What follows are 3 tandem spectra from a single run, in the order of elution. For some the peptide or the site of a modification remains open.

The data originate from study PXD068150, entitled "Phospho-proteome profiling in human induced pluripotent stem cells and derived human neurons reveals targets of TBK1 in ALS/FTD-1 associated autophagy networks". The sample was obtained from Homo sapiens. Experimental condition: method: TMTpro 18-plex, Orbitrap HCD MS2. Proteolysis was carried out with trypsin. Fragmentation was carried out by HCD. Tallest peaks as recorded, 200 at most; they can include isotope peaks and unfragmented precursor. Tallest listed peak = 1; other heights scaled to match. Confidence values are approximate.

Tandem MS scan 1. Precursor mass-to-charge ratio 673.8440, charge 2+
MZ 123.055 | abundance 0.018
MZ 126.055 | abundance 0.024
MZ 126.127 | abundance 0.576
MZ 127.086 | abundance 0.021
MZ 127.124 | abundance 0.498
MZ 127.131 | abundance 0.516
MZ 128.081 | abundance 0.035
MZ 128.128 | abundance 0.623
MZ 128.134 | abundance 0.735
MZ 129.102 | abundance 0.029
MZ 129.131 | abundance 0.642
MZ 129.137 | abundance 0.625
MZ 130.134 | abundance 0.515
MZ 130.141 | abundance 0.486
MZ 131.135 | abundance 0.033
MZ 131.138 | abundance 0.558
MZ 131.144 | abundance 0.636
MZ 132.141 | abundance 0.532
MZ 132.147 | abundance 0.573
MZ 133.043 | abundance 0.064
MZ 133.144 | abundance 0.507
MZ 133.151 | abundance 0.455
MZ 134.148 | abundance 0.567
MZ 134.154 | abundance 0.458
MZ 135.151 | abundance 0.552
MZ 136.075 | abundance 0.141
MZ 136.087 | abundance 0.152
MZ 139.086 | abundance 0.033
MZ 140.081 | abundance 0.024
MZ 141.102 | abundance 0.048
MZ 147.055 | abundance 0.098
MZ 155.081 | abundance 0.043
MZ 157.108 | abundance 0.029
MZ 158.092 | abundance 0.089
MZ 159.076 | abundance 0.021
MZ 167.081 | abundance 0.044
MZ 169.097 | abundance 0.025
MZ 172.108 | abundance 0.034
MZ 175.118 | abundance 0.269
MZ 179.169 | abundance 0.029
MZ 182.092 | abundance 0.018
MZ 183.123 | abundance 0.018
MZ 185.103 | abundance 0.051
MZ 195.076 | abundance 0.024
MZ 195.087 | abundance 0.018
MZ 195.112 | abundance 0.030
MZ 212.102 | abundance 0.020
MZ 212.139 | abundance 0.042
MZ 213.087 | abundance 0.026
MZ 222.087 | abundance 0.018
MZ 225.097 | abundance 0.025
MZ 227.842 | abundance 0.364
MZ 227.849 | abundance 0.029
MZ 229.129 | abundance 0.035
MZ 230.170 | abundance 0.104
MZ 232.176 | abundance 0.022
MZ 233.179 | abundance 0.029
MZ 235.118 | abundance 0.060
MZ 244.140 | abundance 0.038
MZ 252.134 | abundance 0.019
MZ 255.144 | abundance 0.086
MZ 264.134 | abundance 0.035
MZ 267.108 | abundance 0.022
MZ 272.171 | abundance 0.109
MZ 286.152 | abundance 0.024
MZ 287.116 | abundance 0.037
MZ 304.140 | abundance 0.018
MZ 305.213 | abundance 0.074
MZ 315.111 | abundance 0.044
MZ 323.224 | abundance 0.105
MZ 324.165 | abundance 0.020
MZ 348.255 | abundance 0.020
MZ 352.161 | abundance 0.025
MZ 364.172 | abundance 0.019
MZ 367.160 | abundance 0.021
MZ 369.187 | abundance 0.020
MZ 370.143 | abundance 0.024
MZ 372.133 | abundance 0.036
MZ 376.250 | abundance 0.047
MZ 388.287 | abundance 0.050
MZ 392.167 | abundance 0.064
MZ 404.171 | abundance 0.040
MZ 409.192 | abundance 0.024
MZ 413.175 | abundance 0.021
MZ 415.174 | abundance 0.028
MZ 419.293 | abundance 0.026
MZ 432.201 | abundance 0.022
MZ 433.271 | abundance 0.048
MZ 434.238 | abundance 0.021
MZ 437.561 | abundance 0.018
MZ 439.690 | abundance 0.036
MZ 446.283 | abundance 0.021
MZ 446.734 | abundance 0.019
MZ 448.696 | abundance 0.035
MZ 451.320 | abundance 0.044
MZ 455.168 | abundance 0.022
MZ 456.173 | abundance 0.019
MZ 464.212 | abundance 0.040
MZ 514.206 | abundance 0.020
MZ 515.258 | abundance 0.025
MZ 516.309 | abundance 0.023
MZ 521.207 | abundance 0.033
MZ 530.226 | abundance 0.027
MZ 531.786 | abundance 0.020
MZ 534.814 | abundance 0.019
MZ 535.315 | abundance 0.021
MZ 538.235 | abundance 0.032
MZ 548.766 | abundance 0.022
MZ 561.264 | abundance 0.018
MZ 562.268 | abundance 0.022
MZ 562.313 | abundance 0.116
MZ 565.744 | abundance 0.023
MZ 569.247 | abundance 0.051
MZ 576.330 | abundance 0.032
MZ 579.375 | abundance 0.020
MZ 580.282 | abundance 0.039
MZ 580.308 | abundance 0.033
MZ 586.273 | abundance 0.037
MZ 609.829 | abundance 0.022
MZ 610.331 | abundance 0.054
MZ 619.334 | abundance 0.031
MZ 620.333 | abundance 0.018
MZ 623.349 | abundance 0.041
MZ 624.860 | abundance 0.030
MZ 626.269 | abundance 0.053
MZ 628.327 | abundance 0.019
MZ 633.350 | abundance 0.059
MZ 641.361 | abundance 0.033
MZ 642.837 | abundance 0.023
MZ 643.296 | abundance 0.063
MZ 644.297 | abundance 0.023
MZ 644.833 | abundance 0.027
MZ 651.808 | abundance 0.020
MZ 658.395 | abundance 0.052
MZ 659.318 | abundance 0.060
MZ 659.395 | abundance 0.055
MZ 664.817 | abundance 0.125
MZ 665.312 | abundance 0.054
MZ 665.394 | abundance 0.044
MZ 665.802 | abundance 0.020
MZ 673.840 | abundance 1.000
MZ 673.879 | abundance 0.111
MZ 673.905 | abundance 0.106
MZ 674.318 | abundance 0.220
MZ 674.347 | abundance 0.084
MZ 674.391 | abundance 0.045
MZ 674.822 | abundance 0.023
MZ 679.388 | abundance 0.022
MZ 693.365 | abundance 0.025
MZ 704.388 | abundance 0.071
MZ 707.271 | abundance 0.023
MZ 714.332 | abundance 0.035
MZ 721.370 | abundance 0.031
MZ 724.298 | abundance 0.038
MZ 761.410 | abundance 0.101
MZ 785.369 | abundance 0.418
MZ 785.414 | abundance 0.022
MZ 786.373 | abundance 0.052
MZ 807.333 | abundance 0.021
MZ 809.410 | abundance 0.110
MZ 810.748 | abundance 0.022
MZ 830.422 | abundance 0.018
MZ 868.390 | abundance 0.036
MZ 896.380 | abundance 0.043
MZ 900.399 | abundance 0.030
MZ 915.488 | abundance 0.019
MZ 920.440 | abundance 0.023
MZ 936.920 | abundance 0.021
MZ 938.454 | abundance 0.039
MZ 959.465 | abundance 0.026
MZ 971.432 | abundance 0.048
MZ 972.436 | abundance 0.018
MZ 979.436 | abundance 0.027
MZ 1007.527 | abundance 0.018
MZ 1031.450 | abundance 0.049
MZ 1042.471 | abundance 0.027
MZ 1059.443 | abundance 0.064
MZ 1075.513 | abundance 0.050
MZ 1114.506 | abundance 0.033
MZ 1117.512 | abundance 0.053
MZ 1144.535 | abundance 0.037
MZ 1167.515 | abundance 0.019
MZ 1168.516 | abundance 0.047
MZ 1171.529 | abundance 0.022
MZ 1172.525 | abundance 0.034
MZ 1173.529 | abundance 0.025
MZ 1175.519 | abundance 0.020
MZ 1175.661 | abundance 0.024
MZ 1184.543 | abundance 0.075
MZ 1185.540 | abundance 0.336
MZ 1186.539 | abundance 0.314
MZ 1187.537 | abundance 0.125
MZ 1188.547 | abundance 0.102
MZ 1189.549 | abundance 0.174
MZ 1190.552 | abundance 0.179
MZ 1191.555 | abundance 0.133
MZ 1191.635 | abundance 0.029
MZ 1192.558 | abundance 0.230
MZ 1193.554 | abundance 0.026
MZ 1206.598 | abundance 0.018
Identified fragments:
ion	m/z
y1	175.118
y2	272.171
y3	432.201
y5	586.273
y6	643.296
y7	714.332
y8	785.369
y9	900.399
y10	971.432
b1	376.250
b3	562.313
b4	633.350
b5	704.388
b6	761.410
b8	915.488
b9	1075.513
y1-H2O	157.108
y1-NH3	158.092
y2-NH3	255.144
y3-NH3	415.174
y5-NH3	569.247
y6-NH3	626.269
a1	348.255
a2	419.293
precursor++	673.840
int. GPG	212.102
int. PGC(+57.02)	315.111
int. GPGC(+57.02)	372.133
imm C(cam)	133.043
whole tag	305.213
reporter ion	126.127
reporter ion	127.124
reporter ion	127.131
reporter ion	128.128
reporter ion	128.134
reporter ion	129.131
reporter ion	129.137
reporter ion	130.134
reporter ion	130.141
reporter ion	131.135
reporter ion	131.138
reporter ion	131.144
reporter ion	132.141
reporter ion	132.147
reporter ion	133.144
reporter ion	133.151
reporter ion	134.148
reporter ion	134.154
reporter ion	135.151
y6 isotope	644.297
y8 isotope	786.373
y10 isotope	972.436
Best candidate: (+304.21)-AADAAGPGC(+57.02)PR
Certainty: 0.99
Mods: a TMTpro tag on the N-terminus and carbamidomethylation on C9
Precursor mass error: +0.1 ppm

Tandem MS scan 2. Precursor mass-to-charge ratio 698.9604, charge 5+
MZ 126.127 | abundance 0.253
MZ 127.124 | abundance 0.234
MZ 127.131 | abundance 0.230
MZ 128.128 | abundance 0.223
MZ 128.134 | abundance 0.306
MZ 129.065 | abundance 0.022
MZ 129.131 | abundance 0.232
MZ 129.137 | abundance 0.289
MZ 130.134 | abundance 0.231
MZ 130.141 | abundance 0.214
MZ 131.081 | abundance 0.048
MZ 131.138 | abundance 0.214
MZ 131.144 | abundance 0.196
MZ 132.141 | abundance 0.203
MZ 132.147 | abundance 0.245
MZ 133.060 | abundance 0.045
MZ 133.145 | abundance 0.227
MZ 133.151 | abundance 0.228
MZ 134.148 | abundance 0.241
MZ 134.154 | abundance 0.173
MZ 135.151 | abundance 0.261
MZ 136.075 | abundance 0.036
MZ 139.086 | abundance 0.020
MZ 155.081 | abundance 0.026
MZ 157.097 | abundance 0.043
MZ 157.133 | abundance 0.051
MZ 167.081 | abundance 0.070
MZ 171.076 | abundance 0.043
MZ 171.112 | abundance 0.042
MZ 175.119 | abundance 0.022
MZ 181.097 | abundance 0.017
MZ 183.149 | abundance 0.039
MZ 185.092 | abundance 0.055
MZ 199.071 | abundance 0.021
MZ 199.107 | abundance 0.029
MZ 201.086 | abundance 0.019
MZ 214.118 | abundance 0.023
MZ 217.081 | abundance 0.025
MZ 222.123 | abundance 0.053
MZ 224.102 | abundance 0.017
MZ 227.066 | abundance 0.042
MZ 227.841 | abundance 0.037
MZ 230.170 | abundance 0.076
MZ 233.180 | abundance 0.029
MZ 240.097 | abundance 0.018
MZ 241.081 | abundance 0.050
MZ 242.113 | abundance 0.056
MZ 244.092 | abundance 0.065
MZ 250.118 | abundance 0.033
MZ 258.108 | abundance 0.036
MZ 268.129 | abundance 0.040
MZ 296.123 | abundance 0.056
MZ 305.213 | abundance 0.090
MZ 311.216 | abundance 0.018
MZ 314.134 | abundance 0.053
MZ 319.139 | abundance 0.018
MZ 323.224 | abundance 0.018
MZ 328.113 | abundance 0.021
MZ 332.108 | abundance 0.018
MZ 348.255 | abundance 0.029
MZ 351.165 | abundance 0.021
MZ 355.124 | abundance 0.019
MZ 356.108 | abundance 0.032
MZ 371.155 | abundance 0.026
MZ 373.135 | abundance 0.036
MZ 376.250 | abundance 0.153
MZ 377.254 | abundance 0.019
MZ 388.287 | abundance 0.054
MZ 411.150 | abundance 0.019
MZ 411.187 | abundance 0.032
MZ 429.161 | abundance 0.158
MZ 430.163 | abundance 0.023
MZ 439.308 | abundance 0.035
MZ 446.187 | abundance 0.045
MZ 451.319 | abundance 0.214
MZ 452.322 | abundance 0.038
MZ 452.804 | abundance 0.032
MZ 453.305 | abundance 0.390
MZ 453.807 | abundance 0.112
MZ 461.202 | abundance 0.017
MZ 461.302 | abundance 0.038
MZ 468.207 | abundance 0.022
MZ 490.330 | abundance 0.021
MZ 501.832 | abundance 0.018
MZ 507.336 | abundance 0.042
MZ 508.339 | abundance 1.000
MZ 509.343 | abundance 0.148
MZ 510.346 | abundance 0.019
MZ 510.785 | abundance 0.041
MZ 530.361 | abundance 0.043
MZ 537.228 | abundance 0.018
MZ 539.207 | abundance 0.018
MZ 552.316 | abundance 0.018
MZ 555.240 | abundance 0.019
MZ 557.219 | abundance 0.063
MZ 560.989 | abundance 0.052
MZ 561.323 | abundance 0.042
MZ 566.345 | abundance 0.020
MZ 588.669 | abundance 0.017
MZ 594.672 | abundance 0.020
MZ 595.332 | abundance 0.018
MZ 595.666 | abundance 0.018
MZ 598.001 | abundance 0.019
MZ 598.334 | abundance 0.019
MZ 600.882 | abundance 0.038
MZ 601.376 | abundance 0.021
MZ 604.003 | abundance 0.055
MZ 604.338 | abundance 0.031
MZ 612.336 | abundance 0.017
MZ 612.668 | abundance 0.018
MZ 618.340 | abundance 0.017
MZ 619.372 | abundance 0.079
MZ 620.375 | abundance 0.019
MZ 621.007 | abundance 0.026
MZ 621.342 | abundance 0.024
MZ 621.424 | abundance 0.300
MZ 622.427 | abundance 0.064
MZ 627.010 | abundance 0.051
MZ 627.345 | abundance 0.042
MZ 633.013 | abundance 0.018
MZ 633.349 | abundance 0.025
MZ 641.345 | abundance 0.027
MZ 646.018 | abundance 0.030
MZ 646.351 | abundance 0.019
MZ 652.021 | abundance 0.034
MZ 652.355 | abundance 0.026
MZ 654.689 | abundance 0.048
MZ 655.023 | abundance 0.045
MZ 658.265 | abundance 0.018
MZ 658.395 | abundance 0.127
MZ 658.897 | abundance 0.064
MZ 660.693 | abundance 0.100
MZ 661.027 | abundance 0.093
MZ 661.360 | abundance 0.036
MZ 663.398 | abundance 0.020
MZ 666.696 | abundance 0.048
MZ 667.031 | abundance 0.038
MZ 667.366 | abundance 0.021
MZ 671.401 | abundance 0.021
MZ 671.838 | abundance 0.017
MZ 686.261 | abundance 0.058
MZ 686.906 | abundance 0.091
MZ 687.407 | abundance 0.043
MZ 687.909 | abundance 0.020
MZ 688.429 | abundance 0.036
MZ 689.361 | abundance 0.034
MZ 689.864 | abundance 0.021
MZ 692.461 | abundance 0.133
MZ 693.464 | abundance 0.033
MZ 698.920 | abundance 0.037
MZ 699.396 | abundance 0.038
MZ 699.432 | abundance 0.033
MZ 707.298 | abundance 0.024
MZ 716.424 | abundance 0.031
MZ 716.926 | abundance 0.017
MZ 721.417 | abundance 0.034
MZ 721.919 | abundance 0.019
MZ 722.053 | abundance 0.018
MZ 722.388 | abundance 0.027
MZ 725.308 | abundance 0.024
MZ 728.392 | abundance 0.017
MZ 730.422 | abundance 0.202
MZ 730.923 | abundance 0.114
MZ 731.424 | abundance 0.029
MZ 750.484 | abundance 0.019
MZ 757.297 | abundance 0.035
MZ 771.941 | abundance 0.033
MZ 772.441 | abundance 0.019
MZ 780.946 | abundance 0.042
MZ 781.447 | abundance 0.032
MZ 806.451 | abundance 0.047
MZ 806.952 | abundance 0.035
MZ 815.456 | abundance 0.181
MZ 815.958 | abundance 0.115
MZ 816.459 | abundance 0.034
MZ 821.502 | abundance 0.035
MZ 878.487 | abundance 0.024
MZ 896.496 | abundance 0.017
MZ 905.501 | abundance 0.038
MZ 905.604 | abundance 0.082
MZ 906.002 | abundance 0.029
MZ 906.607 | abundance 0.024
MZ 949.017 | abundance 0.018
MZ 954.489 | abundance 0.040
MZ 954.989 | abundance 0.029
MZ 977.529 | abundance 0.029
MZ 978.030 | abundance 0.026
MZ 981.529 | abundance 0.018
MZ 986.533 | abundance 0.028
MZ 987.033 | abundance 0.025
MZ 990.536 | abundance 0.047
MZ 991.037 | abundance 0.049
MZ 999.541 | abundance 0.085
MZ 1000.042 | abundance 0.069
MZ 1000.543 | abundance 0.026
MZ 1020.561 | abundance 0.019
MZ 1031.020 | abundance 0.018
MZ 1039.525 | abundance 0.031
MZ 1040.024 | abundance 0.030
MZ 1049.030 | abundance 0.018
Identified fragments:
ion	m/z
y1	451.319
y2	508.339
y3	621.424
y3++	311.216
y4	692.461
y5	821.502
y10++	689.361
b1	376.250
b3	905.604
b3++	453.305
b4++	501.832
b6++	600.882
b7++	658.395
b8++	686.906
b9++	730.422
b10++	780.946
y2-H2O	490.330
b9-H2O++	721.417
b10-H2O++	771.941
b11-H3PO4++	815.456
b13-H2O++	954.489
b15-NH3++	1049.030
a1	348.255
int. PS-CO	157.097
int. PS-H2O	167.081
int. LG	171.112
int. PT-H2O	181.097
int. PS	185.092
int. TD-H2O	199.071
int. PT	199.107
int. EA	201.086
int. TD	217.081
int. QE-H2O	240.097
int. DQ	244.092
int. QE	258.108
int. PTD-H2O	296.123
int. PTD	314.134
int. SED	332.108
int. EDQ-H2O	355.124
int. PTDG	371.155
int. EDQ	373.135
int. PPTD	411.187
int. PSED	429.161
int. PPTDG	468.207
int. PK(+304.21)	530.361
int. PPTDGS	555.240
int. PSEDQ	557.219
int. PSEDQE	686.261
whole tag	305.213
reporter ion	126.127
reporter ion	127.124
reporter ion	127.131
reporter ion	128.128
reporter ion	128.134
reporter ion	129.131
reporter ion	129.137
reporter ion	130.134
reporter ion	130.141
reporter ion	131.138
reporter ion	131.144
reporter ion	132.141
reporter ion	132.147
reporter ion	133.145
reporter ion	133.151
reporter ion	134.148
reporter ion	134.154
reporter ion	135.151
b1 isotope	377.254
int. PSED isotope	430.163
y1 isotope	452.322
b3++ isotope	453.807
y2 isotope	509.343
y2 2nd isotope	510.346
y3 isotope	622.427
b7++ isotope	658.897
b8++ isotope	687.407
b8++ 2nd isotope	687.909
y10++ isotope	689.864
y4 isotope	693.464
b9-H2O++ isotope	721.919
b9++ isotope	730.923
b9++ 2nd isotope	731.424
b10-H2O++ isotope	772.441
b10++ isotope	781.447
b11-H3PO4++ isotope	815.958
b11-H3PO4++ 2nd isotope	816.459
b3 isotope	906.607
b13-H2O++ isotope	954.989
Best candidate: (+304.21)-APK(+304.21)PPTDGSTS(+79.97)PTSTPSEDQEALGK(+304.21)
Certainty: 0.80
Alternatives: (+304.21)-APK(+304.21)PPTDGS(+79.97)TSPTSTPSEDQEALGK(+304.21) (0.05); (+304.21)-APK(+304.21)PPTDGST(+79.97)SPTSTPSEDQEALGK(+304.21) (0.05)
The fragments leave the site open.

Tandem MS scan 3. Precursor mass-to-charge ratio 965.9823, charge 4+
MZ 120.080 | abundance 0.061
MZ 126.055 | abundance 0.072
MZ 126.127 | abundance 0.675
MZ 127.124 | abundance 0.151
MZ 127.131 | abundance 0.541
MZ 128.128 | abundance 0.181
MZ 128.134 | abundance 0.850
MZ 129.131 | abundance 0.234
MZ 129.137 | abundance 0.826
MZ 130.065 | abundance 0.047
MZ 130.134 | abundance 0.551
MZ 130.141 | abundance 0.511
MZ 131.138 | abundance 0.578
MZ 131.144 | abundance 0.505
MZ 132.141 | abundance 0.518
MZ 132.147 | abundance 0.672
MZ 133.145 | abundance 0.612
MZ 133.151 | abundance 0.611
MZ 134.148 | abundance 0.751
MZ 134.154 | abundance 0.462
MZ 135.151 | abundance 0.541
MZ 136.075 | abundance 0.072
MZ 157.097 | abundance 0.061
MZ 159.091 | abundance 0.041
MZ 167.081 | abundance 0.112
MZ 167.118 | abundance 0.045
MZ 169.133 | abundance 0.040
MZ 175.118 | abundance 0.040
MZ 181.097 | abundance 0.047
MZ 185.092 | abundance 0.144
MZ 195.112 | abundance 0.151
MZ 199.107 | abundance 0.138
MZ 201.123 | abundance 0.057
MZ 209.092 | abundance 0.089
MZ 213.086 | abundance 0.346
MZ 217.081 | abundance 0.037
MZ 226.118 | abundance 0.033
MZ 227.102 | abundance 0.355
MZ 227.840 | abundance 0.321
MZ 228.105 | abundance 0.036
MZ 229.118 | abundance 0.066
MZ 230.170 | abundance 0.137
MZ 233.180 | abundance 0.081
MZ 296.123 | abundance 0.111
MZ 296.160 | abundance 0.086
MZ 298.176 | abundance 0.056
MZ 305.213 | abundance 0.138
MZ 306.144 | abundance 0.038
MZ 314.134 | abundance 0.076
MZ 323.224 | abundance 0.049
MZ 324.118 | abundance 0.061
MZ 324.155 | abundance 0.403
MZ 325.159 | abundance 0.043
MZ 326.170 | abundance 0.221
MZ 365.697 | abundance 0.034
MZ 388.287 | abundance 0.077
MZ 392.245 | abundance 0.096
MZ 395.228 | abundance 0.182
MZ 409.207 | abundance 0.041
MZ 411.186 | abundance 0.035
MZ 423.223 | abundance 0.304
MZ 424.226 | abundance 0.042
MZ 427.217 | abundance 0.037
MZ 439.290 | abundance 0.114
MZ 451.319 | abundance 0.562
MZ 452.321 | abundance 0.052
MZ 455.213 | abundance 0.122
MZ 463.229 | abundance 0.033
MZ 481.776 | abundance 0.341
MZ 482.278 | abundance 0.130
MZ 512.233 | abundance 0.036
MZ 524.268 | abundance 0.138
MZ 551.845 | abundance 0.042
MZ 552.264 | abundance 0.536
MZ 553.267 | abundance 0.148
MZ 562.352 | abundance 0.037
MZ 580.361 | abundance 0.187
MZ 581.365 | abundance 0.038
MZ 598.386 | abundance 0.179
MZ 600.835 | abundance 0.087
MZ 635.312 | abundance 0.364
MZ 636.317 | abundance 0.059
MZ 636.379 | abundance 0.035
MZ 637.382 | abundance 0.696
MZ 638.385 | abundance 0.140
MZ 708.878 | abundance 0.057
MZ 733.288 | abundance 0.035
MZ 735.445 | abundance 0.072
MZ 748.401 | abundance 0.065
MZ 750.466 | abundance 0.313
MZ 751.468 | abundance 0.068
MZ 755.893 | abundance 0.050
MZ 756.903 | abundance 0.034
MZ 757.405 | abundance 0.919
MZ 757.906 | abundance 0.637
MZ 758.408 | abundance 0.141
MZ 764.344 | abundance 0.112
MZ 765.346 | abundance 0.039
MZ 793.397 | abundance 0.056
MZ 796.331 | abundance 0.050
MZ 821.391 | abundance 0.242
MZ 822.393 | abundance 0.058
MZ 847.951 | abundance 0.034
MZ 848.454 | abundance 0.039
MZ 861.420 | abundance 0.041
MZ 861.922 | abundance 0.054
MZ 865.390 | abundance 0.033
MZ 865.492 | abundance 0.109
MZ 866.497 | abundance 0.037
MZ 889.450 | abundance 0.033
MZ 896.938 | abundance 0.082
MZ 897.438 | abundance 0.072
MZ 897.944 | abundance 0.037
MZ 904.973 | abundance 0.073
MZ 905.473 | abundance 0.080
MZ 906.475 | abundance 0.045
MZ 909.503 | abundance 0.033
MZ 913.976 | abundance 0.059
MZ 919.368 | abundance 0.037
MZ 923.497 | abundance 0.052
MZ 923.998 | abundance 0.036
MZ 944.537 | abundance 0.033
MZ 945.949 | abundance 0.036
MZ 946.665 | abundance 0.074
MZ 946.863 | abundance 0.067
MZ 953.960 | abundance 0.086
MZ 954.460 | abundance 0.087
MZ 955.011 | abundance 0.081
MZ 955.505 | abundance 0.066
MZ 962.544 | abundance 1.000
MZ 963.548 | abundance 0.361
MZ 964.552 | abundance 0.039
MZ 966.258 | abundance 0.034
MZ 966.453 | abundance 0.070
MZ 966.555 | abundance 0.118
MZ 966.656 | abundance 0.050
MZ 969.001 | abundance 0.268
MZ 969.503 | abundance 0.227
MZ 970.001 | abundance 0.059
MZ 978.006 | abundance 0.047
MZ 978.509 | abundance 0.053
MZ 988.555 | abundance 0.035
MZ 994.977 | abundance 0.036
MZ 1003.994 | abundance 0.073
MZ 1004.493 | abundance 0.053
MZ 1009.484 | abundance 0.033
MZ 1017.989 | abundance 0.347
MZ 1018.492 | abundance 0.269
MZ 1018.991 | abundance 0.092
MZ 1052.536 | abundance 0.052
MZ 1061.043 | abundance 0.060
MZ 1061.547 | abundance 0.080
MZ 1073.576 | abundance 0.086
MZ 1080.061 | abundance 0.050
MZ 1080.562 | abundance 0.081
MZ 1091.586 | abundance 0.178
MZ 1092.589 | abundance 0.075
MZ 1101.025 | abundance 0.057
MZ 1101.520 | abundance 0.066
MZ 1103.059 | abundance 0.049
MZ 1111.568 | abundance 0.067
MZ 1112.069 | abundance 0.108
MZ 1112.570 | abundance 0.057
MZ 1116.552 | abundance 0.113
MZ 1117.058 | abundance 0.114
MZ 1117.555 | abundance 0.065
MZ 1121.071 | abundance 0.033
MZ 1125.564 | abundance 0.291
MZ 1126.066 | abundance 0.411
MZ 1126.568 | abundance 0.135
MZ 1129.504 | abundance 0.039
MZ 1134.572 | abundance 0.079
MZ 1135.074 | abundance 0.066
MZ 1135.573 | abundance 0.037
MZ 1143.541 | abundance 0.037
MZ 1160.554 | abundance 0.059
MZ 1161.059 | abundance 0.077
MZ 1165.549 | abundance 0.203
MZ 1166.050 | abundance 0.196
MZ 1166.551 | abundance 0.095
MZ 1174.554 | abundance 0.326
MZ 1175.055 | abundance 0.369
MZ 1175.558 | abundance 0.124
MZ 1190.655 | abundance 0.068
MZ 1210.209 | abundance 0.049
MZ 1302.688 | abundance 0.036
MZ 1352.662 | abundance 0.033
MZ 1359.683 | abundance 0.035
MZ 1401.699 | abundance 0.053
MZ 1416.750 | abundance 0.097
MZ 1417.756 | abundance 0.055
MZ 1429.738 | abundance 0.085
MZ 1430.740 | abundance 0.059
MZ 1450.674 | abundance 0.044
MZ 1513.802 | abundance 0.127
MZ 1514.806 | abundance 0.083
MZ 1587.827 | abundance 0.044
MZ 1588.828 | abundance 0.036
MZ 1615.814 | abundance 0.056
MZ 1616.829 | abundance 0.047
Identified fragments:
ion	m/z
y1	451.319
y2	580.361
y3	637.382
y4	750.466
y5	865.492
y6	962.544
y6++	481.776
y7	1091.586
y8	1190.655
y10	1416.750
y10++	708.878
y11	1513.802
y11++	757.405
y14++	913.976
y15++	978.006
b1	392.245
b3	733.288
b4	919.368
b6	1129.504
b11++	861.420
b12++	896.938
b13++	953.960
b14++	1017.989
b17++	1174.554
y2-H2O	562.352
y6-H2O	944.537
y7-H2O	1073.576
y11-H2O++	748.401
b3-H3PO4	635.312
b4-H3PO4	821.391
b10-H3PO4++	755.893
b12-H3PO4++	847.951
b13-H3PO4++	904.973
b14-H3PO4++	969.001
b14-NH3++	1009.484
b16-H3PO4++	1061.043
b16-H2O++	1101.025
b17-H3PO4++	1125.564
b17-H2O++	1165.549
int. PS-CO	157.097
int. PS-H2O	167.081
int. PP-CO	167.118
int. PS	185.092
int. PP	195.112
int. PE-CO	199.107
int. EV-CO	201.123
int. PE-H2O	209.092
int. PD	213.086
int. SE	217.081
int. QP	226.118
int. PE	227.102
int. EV	229.118
int. PSE-H2O	296.123
int. EPP-H2O	306.144
int. PSE	314.134
int. EPP	324.155
int. PEV	326.170
int. PSEP	411.186
int. PPEV	423.223
int. PEVE	455.213
int. PDLGE	512.233
int. PPEVE	552.264
imm W	159.091
whole tag	305.213
reporter ion	126.127
reporter ion	127.124
reporter ion	127.131
reporter ion	128.128
reporter ion	128.134
reporter ion	129.131
reporter ion	129.137
reporter ion	130.134
reporter ion	130.141
reporter ion	131.138
reporter ion	131.144
reporter ion	132.141
reporter ion	132.147
reporter ion	133.145
reporter ion	133.151
reporter ion	134.148
reporter ion	134.154
reporter ion	135.151
int. PE isotope	228.105
int. EPP isotope	325.159
int. PPEV isotope	424.226
y1 isotope	452.321
y6++ isotope	482.278
int. PPEVE isotope	553.267
y2 isotope	581.365
b3-H3PO4 isotope	636.317
y3 isotope	638.385
y4 isotope	751.468
y11++ isotope	757.906
y11++ 2nd isotope	758.408
b4-H3PO4 isotope	822.393
b12-H3PO4++ isotope	848.454
b11++ isotope	861.922
y5 isotope	866.497
b12++ isotope	897.438
b12++ 2nd isotope	897.944
b13-H3PO4++ isotope	905.473
b13++ isotope	954.460
y6 isotope	963.548
y6 2nd isotope	964.552
b14-H3PO4++ isotope	969.503
b14-H3PO4++ 2nd isotope	970.001
y15++ isotope	978.509
b14++ isotope	1018.492
b14++ 2nd isotope	1018.991
b16-H3PO4++ isotope	1061.547
y7 isotope	1092.589
b16-H2O++ isotope	1101.520
b17-H3PO4++ isotope	1126.066
b17-H3PO4++ 2nd isotope	1126.568
b17-H2O++ isotope	1166.050
b17-H2O++ 2nd isotope	1166.551
b17++ isotope	1175.055
b17++ 2nd isotope	1175.558
y10 isotope	1417.756
y11 isotope	1514.806
Best candidate: (+304.21)-SC(+57.02)T(+79.97)WPLPRPEIANQPSEPPEVEPDLGEK(+304.21)
Certainty: 0.90
Alternatives: (+304.21)-S(+79.97)C(+57.02)TWPLPRPEIANQPSEPPEVEPDLGEK(+304.21) (0.05)
The fragments leave the site open.
Mods: a TMTpro tag on the N-terminus, carbamidomethylation on C2, phosphorylation on T3 and a TMTpro tag on K28
Precursor mass error: +0.3 ppm